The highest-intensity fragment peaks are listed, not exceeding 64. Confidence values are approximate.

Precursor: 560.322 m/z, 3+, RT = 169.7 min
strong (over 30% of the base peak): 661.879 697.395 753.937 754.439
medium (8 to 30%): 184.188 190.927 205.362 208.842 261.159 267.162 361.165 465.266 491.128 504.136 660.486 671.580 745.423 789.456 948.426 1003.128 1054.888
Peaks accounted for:
465.27: y11^3
661.88: y10^2
697.40: y11^2
745.42: y12-NH3^2
753.94: y12^2
754.44: y12^2 M+1
789.46: y13^2
Candidate sequences: {"TALAFRWIKQFAAR": 0.90}
Modifications: none
Elemental formula: C80H123N23O17
Matched intensity: 65%
Bond coverage: 4 of 13
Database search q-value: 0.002
Protein: Small ribosomal subunit protein uS7 (rpsG, P59060)
Position in protein: 97-110
Species: Chlorobaculum tepidum
Precursor neutral mass: 1677.944 Da
Order not fixed by the main ion series: F5-R14

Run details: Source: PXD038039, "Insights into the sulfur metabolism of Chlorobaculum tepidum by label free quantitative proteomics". Source species: Chlorobaculum tepidum TLS. The sample: material: whole cell lysate; time: 40 hours post incubation. Digestion protease: trypsin. Dissociation method: HCD.